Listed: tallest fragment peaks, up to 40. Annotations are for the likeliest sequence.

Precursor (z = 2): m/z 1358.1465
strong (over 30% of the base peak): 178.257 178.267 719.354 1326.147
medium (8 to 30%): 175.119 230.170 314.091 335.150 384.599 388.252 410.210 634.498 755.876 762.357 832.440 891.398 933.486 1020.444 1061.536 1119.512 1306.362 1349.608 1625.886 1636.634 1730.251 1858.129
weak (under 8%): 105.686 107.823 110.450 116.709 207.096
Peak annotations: 175.119 y1+, 335.150 y2+, 719.354 b4-CH4SO+, 762.357 y6+, 832.440 b5-CH4SO+, 891.398 y7+, 933.486 b6-CH4SO+, 1020.444 y8+, 1119.512 y9+, 1326.147 precursor-CH4SO++, 1349.608 y11+
Best candidate: [TMTpro]-M[Oxidation]ESDLTQLQTEVEEAVQEC[Carbamidomethyl]R [fairly confident]
Calculated mass: 2714.2700 Da | Explained intensity: 43% | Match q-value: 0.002 | Protein match: Myosin-6 (Myh6, Q02566) | Taxon: Mus musculus | Stretches of unproven order: M1-Q9, T10-E11, A15-E18

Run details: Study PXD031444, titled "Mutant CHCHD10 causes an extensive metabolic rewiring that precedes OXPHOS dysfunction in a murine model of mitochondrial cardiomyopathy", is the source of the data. Source organism: Mus musculus. Conditions of this sample: material: heart. Digestion enzyme: trypsin. Precursors were fragmented using HCD; instrument: Orbitrap Fusion Lumos.